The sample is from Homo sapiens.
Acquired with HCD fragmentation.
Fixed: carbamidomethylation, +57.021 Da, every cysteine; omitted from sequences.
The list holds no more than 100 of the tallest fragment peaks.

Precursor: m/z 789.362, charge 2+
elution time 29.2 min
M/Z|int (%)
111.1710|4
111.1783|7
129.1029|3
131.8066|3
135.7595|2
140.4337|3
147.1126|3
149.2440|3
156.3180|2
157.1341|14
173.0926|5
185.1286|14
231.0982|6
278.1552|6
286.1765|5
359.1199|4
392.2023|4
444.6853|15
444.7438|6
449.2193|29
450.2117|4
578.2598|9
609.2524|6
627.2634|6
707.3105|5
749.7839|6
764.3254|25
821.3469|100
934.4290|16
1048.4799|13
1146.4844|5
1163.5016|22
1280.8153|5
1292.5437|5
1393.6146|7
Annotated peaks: 147.1126 y1, 278.1552 y2, 392.2023 y3, 449.2193 y4, 578.2598 y5, 707.3105 y6, 764.3254 y7, 821.3469 y8, 934.4290 y9, 1048.4799 y10, 1163.5016 y11, 1292.5437 y12, 185.1286 b2, 286.1765 b3, 129.1029 y1-H2O, 1146.4844 y11-NH3, 627.2634 b6-NH3, 157.1341 a2, 173.0926 int(AT), 231.0982 int(TE), 359.1199 int(EDN)
What it could be:
1) IATEDNIGGEEGNMK: secure
Bond coverage: 13 of 14; Protein match: Antizyme inhibitor 1 (AZIN1, O14977); Species: Homo sapiens; Neutral mass: 1576.709 Da; Order taken from the database: I1-A2